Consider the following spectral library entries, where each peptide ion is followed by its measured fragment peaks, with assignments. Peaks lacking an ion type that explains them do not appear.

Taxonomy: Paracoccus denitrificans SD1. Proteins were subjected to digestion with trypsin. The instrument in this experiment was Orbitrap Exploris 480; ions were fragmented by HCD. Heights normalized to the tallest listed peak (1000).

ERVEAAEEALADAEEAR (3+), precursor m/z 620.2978
157.134   182 (int. AL-28) | 158.093   42 (y1-17) | 159.076   41 (int. AD-28) | 173.092   25 (int. EA-28) | 175.119   271 (y1) |
185.128   148 (int. AL) | 187.071   129 (int. AD) | 201.086   102 (int. EA) | 201.123   37 (int. VE-28) | 229.118   25 (int. VE) |
241.080   34 (int. EE-18) | 246.156   206 (y2) | 249.123   137 (b4-17^2+) | 259.092   122 (int. EE) | 316.113   27 (int. DAE) |
330.130   35 (int. AEE) | 375.198   54 (y3) | 393.193   114 (b7^2+) | 457.714   290 (b8^2+) | 493.230   96 (b9^2+) |
504.238   187 (y4) | 514.268   80 (b4) | 575.279   492 (y5) | 585.294   105 (b5) | 628.341   27 (a6) |
638.327   29 (b6-18) | 656.337   249 (b6) | 673.279   30 (y6-17) | 690.303   803 (y6) | 743.325   39 (y7-18) |
761.341   1000 (y7) | 785.376   453 (b7) | 857.408   32 (y8-17) | 874.430   344 (y8) | 886.432   40 (a8) |
896.409   33 (b8-18) | 914.422   556 (b8) | 945.466   121 (y9) | 957.464   51 (a9) | 967.452   101 (b9-18) |
985.457   859 (b9) | 1098.540   55 (b10)
Confidence: 99%

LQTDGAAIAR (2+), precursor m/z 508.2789
74.061   29 (T immonium) | 84.045   47 (Q-17 immonium) | 86.097   1000 (L/I immonium) | 101.071   38 (Q immonium) | 112.087   11 (R-17 immonium) |
158.092   12 (y1-17) | 175.119   130 (y1) | 214.155   34 (a2) | 225.123   140 (b2-17) | 242.150   326 (b2) |
246.157   65 (y2) | 359.239   50 (y3) | 430.276   90 (y4) | 442.733   111 (y9-18^2+) | 499.278   15 (prec-18^2+) |
501.314   17 (y5) | 558.337   236 (y6) | 673.363   146 (y7) | 756.404   13 (y8-18) | 757.385   12 (y8-17) |
774.410   683 (y8) | 885.447   86 (y9-17) | 902.467   32 (y9)
Confidence: 99%

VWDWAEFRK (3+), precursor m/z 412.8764
102.055   61 (E immonium) | 120.081   113 (F immonium) | 129.102   68 (y1-18) | 130.086   36 (y1-17) | 147.113   74 (y1) |
159.092   1000 (W immonium) | 201.087   30 (int. AE) | 230.128   13 (int. WA-28) | 258.124   15 (int. WA) | 258.160   220 (a2) |
274.118   410 (int. WD-28) | 281.161   30 (y4-18^2+) | 286.155   70 (b2) | 290.165   11 (y4^2+) | 302.113   337 (int. WD) |
303.214   33 (y2) | 325.685   31 (y5^2+) | 373.150   49 (int. DWA) | 401.183   49 (b3) | 410.210   96 (y6-17^2+) |
418.725   166 (y6^2+) | 450.282   293 (y3) | 467.235   14 (y7-18^2+) | 467.727   32 (y7-17^2+) | 476.238   302 (y7^2+) |
488.192   37 (int. WDW) | 504.254   17 (int. AEFR) | 560.272   13 (y8-18^2+) | 560.765   174 (y8-17^2+) | 569.277   180 (y8^2+) |
579.325   359 (y4) | 632.346   27 (y5-18) | 633.337   28 (y5-17) | 650.362   753 (y5) | 836.440   338 (y6) |
951.466   214 (y7)
Confidence: 99%

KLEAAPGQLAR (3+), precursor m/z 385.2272
84.045   330 (E-18 immonium) | 84.081   894 (K-17 immonium) | 86.097   781 (L/I immonium) | 101.071   363 (Q immonium) | 101.108   27 (a1) |
102.055   42 (E immonium) | 112.087   65 (R-17 immonium) | 127.087   98 (int. PG-28) | 155.081   199 (int. PG) | 157.134   26 (int. LA-28) |
158.092   125 (y1-17) | 175.119   575 (y1) | 180.124   24 (y3^2+) | 185.127   84 (int. LA) | 186.087   48 (int. GQ) |
201.086   46 (int. EA) | 225.123   24 (int. LE-18) | 229.129   99 (y2-17) | 242.186   50 (b2) | 243.134   27 (int. LE) |
246.156   492 (y2) | 272.125   60 (int. EAA) | 283.141   216 (int. PGQ) | 299.171   27 (int. GQL) | 312.677   342 (y6-17^2+) |
314.172   82 (int. LEA) | 321.190   745 (y6^2+) | 342.212   60 (y3-17) | 353.216   69 (b3-18) | 359.240   773 (y3) |
371.229   60 (b3) | 424.254   46 (b4-18) | 442.265   391 (b4) | 469.287   60 (y4-18) | 470.272   164 (y4-17) |
485.307   179 (a5) | 487.299   436 (y4) | 495.290   50 (b5-18) | 496.279   28 (b5-17) | 513.303   1000 (b5) |
527.293   316 (y5-17) | 544.320   902 (y5) | 624.347   79 (y6-17) | 641.374   328 (y6) | 667.376   119 (b7) |
795.429   93 (b8)
Confidence: 99%

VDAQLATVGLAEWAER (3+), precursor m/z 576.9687
143.117   107 (int. GL-28) | 159.092   268 (W immonium) | 171.113   78 (int. GL) | 173.092   90 (int. AT) | 173.128   106 (int. TV-28) |
175.119   538 (y1) | 185.128   108 (int. LA) | 187.107   83 (a2) | 201.086   113 (int. AE) | 201.124   136 (int. TV) |
215.102   67 (b2) | 304.164   200 (y2) | 315.129   141 (int. DAQ) | 375.199   347 (y3) | 414.198   101 (b4) |
527.281   84 (b5) | 561.276   947 (y4) | 598.317   71 (b6) | 681.354   240 (b7-18) | 690.318   872 (y5) |
699.364   99 (b7) | 761.358   1000 (y6) | 837.452   72 (b9-18) | 855.450   84 (b9) | 874.436   97 (y7) |
931.466   788 (y8)
Confidence: 99%

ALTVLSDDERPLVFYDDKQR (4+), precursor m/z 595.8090
173.128   1000 (int. TV-28) | 175.119   141 (y1) | 183.112   93 (int. TV-18) | 185.128   331 (b2) | 185.164   172 (int. VL-28) |
197.129   24 (int. LT-18) | 201.123   450 (int. TV) | 213.159   52 (int. VL) | 215.139   51 (int. LT) | 216.141   62 (y3^2+) |
268.166   171 (b3-18) | 273.654   90 (y4^2+) | 286.176   112 (b3) | 296.195   30 (int. LTV-18) | 303.177   48 (y2) |
314.208   48 (int. LTV) | 331.167   55 (y5^2+) | 367.233   76 (b4-18) | 412.698   63 (y6^2+) | 431.273   186 (y3) |
486.233   99 (y7^2+) | 522.608   132 (y12^3+) | 546.299   191 (y4) | 560.948   46 (y13^3+) | 591.553   64 (prec-17^4+) |
599.295   48 (y14^3+) | 628.303   236 (y15^3+) | 661.326   208 (y5) | 665.997   411 (y16^3+) | 693.347   27 (b18^3+) |
699.018   23 (y17^3+) | 783.400   395 (y12^2+) | 824.389   240 (y6) | 840.916   110 (y13^2+) | 898.433   250 (y14^2+) |
926.454   61 (b9-18) | 933.440   88 (y15-17^2+) | 941.949   927 (y15^2+) | 971.456   158 (y7) | 989.489   79 (y16-18^2+) |
998.492   968 (y16^2+) | 1280.670   48 (y10)
Confidence: 99%